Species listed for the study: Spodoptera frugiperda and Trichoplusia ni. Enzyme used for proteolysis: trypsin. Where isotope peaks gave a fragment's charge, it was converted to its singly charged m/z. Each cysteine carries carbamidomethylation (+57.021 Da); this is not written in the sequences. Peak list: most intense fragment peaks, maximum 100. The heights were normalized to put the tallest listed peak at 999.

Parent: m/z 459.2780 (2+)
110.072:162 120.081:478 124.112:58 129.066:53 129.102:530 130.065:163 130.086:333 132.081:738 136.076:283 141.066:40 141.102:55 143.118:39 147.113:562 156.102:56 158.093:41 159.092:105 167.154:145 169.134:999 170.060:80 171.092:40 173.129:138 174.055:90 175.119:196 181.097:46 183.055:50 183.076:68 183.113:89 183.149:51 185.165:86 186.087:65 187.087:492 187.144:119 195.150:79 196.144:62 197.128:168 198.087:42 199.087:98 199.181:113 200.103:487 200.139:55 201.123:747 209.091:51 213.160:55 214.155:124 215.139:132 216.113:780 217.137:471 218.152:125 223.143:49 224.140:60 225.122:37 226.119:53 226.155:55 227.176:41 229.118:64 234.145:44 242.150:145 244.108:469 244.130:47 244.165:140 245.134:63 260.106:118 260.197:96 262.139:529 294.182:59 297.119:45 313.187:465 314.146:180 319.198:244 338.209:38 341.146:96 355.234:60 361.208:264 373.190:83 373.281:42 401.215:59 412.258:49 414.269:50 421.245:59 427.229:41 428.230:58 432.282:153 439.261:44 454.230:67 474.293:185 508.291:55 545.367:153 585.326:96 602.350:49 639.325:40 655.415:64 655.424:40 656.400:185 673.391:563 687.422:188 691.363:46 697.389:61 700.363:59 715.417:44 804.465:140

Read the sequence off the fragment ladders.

Neutral precursor mass: 916.541 Da, from m/z 459.2780 at charge 2+.

In the y series, reading runs from the C-terminus and begins at water plus a proton (19.018):
y1 147.113: +128.095 = K
y2 218.152: +71.039 = A
y3 319.198: +101.046 = T
y4 432.282: +113.084 = L/I
y5 545.367: +113.085 = L/I
y7 804.465: +259.098 = a gap that fits C(+57.02) + V, or M + Q (order open)
Gap from the last y ion to MH+: 113.08 = L/I

From a start of one proton (1.007), the b ions read from the N-terminal end:
b2 245.134: +244.127 = a gap that fits F + P, or L/I + M (order open)
b3 373.190: +128.056 = Q

Joining the ladders at b 245.134 and y 804.465: 131.04 = M

Match: LMQLLTAK, calculated mass 916.542 Da. Note that the steps do not separate L from I.

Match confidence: 0.99
Ion assignments: 129.102 y1-H2O, 130.086 y1-NH3, 147.113 y1, 200.139 y2-H2O, 201.123 y2-NH3, 217.137 a2, 218.152 y2, 245.134 b2, 319.198 y3, 355.234 internal-QLL, 373.190 b3, 414.269 y4-H2O, 432.282 y4, 545.367 y5, 655.415 y6-H2O, 656.400 y6-NH3, 804.465 y7